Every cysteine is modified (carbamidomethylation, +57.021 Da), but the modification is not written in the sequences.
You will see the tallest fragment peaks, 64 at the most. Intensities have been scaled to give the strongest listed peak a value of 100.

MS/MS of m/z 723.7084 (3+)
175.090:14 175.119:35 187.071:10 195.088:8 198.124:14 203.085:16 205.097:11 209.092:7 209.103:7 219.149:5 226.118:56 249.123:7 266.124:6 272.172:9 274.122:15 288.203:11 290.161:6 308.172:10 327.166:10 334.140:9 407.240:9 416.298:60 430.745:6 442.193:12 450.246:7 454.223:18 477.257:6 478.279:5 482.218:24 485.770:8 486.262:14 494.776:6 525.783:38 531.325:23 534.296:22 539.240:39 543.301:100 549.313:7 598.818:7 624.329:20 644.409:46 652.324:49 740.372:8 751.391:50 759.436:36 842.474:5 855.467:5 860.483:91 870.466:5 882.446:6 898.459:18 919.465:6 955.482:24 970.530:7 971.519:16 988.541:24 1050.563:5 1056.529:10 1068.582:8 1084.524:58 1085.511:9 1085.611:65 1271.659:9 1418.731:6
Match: AMAAHGIVFGEPQTDIDKIR - very high, 99%
Chemical formula: C95H153N27O29S | Monoisotopic mass: 2168.1048 Da | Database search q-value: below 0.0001 | Taxon: Aliivibrio salmonicida | Observed mass: 2168.103 Da | Order not shown by the fragments: A1-M2, A4-H5
Assignments: 175.119 = y1; 288.203 = y2; 416.298 = y3; 531.325 = y4; 644.409 = y5; 759.436 = y6; 860.483 = y7; 430.745 = y7++; 988.541 = y8; 494.776 = y8++; 543.301 = y9++; 1271.659 = y11; 1418.731 = y12; 203.085 = b2; 274.122 = b3; 482.218 = b5; 539.240 = b6; 652.324 = b7; 751.391 = b8; 898.459 = b9; 955.482 = b10; 1084.524 = b11; 842.474 = y7-H2O; 970.530 = y8-H2O; 971.519 = y8-NH3; 485.770 = y8-H2O++; 486.262 = y8-NH3++; 534.296 = y9-H2O++; 598.818 = y10-H2O++; 175.090 = a2; 454.223 = a5; 624.329 = a7; 870.466 = a9; 1056.529 = a11; 187.071 = internal GE; 195.088 = internal HG; 198.124 = internal PQ-CO; 205.097 = internal FG; 209.103 = internal AH; 226.118 = internal PQ; 266.124 = internal AHG; 308.172 = internal HGI; 327.166 = internal PQT; 334.140 = internal FGE; 407.240 = internal HGIV; 442.193 = internal PQTD

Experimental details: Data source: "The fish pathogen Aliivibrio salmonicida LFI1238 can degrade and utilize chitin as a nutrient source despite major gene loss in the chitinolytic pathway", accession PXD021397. Organism of origin: Aliivibrio salmonicida LFI1238. Sample conditions: strain: LFI1238; medium: minimal medium with 1% beta-chitin as sole carbon source; time: mid-exponential phase. The proteins were cleaved with trypsin. Instrument = Q Exactive; fragmentation = HCD.